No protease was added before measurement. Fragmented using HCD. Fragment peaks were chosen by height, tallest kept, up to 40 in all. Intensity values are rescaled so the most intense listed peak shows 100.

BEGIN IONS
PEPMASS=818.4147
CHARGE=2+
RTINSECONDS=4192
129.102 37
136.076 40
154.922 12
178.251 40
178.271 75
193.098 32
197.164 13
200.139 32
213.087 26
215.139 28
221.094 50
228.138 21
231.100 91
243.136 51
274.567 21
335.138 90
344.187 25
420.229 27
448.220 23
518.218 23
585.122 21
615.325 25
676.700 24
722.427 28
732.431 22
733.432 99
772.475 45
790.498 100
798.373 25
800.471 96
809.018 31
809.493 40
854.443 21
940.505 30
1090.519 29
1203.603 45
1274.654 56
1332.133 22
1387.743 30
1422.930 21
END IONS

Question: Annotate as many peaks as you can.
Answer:
- 136.076: immonium Y
- 193.098: a2
- 221.094: b2
- 231.100: y2-18
- 335.138: b3
- 344.187: y3-18
- 420.229: a4
- 448.220: b4
- 1090.519: b9
- 1203.603: b10
- 1274.654: b11
- 1387.743: b12

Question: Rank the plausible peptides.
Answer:
1) GYNIEQEQKLALET [0.99]

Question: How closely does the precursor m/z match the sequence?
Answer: Referenced to the computed m/z of 818.4149, the error is -0.2 ppm.

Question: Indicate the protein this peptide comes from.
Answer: Actin-related protein 2 (ACTR2, P61160), residues 224 to 237.

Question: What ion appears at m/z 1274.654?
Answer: m/z: 1274.654 | Ion: b11 | Description: the first 11 residues (GYNIEQEQKLA), charge 1+

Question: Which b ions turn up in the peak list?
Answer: b2, b3, b4, b9, b10, b11 and b12.